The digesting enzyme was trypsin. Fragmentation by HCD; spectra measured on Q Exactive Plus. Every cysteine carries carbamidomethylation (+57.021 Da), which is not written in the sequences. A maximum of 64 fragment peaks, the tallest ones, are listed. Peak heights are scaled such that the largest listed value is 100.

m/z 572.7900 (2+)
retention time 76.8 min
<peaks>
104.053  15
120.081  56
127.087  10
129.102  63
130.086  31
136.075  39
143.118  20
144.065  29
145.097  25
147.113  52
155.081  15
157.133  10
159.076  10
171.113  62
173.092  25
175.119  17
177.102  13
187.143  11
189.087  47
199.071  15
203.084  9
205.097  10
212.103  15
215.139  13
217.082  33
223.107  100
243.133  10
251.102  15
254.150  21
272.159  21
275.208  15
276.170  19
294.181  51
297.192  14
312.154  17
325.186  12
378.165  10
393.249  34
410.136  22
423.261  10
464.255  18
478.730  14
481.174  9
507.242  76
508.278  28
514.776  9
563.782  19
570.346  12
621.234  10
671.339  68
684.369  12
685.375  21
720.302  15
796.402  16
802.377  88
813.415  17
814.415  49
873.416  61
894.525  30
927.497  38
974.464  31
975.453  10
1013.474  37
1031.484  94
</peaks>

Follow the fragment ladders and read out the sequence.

Neutral mass 1143.565 Da (precursor m/z 572.7900, 2+).

y-ion series, C-terminus onward, starting at 19.018 (water plus a proton):
y1 147.113: +128.095 = K
y2 294.181: +147.068 = F
y3 393.249: +99.068 = V
y4 508.278: +115.029 = D
y5 671.339: +163.061 = Y
y6 802.377: +131.038 = M
y7 873.416: +71.039 = A
y8 974.464: +101.048 = T
y9 1031.484: +57.020 = G
What is left from the last y ion to MH+: 113.09 = L/I

The b series goes from the N-terminus, and its starting value is a proton (1.007):
b2 171.113: +170.106 = a gap, perhaps A + V, or G + L/I
b3 272.159: +101.046 = T

The spectrum is assigned to IGTAMYDVFK, calculated mass 1143.563 Da. Note that the steps do not separate L from I.

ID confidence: confident, 99%
What each peak is: 147.113 (y1) | 294.181 (y2) | 393.249 (y3) | 508.278 (y4) | 671.339 (y5) | 802.377 (y6) | 873.416 (y7) | 974.464 (y8) | 1031.484 (y9) | 171.113 (b2) | 272.159 (b3) | 129.102 (y1-H2O) | 130.086 (y1-NH3) | 276.170 (y2-H2O) | 478.730 (y8-H2O^2) | 1013.474 (y9-H2O) | 507.242 (y9-H2O^2) | 254.150 (b3-H2O) | 325.186 (b4-H2O) | 143.118 (a2) | 563.782 (precursor-H2O^2) | 145.097 (TA-CO internal) | 155.081 (TA-H2O internal) | 159.076 (GT internal) | 173.092 (TA internal) | 203.084 (AM internal) | 378.165 (YDV internal) | 410.136 (MYD internal) | 481.174 (AMYD internal) | 104.053 (immonium M) | 120.081 (immonium F) | 136.075 (immonium Y)